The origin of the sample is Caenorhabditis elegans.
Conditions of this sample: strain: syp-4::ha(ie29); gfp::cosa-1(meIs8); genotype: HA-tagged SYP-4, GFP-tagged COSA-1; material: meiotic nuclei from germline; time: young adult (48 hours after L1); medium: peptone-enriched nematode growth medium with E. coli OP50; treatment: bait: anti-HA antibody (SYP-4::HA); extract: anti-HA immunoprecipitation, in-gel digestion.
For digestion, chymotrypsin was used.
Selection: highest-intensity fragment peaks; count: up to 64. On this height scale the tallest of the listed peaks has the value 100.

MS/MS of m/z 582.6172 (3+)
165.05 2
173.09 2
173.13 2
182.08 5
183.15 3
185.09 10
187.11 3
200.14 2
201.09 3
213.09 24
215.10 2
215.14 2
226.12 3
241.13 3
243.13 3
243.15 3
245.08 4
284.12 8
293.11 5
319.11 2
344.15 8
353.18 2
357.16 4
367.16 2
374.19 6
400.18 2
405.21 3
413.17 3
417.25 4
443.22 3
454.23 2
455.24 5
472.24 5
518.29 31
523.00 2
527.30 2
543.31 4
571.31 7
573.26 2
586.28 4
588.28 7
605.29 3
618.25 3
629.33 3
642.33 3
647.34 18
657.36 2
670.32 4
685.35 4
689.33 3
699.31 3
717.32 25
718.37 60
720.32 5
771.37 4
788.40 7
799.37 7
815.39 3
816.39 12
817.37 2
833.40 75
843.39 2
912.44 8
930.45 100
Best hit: MNKVDEVPDAETREL (confidence 99%)
Modifications: none
Chemical formula: C72H120N20O28S
Calculated monoisotopic mass: 1744.8302 Da
Bond coverage: 9 of 14
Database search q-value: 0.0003
Annotation: 173.09 = AE-CO internal, 185.09 = PD-CO internal, 187.11 = VD-CO internal, 201.09 = AE internal, 213.09 = PD internal, 215.10 = VD internal, 243.13 = y2-H2O, 243.15 = NK internal, 245.08 = DE internal, 284.12 = PDA internal, 344.15 = VDE internal, 357.16 = b3-NH3, 374.19 = b3, 400.18 = b7-NH3(2+), 413.17 = PDAE internal, 417.25 = y3, 443.22 = VDEV internal, 455.24 = b4-H2O, 472.24 = KVDE internal, 518.29 = y4, 588.28 = b5, 629.33 = y5-H2O, 647.34 = y5, 670.32 = PDAETR internal, 689.33 = a6, 699.31 = b6-H2O, 717.32 = b6, 718.37 = y6, 788.40 = a7, 799.37 = b7-NH3, 815.39 = y7-H2O, 816.39 = b7, 833.40 = y7, 912.44 = y8-H2O, 930.45 = y8